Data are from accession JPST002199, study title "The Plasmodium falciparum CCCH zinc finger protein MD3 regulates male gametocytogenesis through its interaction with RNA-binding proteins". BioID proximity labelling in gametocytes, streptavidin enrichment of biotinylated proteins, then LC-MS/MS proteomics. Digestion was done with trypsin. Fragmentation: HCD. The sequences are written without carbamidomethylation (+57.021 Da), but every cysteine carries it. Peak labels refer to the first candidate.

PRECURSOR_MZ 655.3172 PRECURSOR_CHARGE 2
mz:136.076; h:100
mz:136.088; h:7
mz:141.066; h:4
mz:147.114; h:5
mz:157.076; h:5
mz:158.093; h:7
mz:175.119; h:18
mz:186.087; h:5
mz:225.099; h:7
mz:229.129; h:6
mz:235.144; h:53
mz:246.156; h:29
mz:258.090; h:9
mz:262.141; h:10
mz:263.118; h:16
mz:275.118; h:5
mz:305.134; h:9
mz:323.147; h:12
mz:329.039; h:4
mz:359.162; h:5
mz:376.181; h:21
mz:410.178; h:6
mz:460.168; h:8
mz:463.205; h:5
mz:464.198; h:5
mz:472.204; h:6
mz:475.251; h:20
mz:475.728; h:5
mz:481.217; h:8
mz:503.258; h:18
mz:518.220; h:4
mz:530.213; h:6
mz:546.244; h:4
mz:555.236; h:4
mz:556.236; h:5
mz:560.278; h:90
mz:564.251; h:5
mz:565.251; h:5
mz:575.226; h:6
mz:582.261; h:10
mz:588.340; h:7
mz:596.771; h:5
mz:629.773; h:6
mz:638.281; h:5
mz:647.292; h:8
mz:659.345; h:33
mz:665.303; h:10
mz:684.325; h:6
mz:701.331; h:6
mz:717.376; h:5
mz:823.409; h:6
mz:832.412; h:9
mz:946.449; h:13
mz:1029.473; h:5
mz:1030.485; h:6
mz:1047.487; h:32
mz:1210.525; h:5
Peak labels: y(1) at 147.114, y(2) at 262.141, y(3) at 376.181, y(4) at 475.251, y(5) at 588.340, y(6) at 717.376, y(7) at 832.412, y(8) at 946.449, y(9) at 1047.487, y(3)-NH3 at 359.162, y(9)-H2O at 1029.473, y(10)-H2O^2 at 596.771, b(9)-H2O at 1030.485, a(2) at 235.144, internal TNDE at 460.168, internal NDEI at 472.204, immonium Y at 136.076
Candidates, best first:
  VYTNDEIVNDK (confidence 99%)
Formula: C56H88N14O22; Theoretical neutral mass: 1308.6198 Da; Error: +0.1 ppm; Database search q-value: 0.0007; Stretches of unproven order: V1-Y2